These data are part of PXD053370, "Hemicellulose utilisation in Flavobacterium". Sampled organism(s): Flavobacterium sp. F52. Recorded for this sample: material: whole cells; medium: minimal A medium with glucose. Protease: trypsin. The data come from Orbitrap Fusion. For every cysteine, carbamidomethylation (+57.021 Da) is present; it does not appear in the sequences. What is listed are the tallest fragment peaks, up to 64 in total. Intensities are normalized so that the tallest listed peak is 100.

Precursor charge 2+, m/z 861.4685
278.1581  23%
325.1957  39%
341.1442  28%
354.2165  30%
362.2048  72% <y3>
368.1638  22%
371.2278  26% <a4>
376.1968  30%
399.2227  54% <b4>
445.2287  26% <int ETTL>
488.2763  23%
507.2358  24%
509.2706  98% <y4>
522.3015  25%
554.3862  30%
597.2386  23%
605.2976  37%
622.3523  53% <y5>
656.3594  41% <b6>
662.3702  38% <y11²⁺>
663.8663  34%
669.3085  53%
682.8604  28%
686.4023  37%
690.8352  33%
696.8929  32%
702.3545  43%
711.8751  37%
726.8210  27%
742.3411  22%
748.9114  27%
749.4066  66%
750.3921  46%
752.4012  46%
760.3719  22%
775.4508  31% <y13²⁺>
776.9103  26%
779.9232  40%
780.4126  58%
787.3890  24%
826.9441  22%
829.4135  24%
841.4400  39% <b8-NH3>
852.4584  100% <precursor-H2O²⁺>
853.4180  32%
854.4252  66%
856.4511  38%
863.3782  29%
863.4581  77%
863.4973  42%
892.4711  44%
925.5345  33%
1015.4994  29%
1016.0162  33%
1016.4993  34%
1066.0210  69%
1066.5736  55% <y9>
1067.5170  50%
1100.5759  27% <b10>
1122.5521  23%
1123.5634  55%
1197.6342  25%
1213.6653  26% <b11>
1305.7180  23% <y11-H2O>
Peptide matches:
  GDIIKETTLEIFNTK (confidence 0.90)
Modifications: none
Mass error: -1.3 ppm
Intensity explained: 29%
Backbone bonds with an ion: 6 of 14
Order not shown by the fragments: G1-D2, K5-E6, T7-E10, N13-K15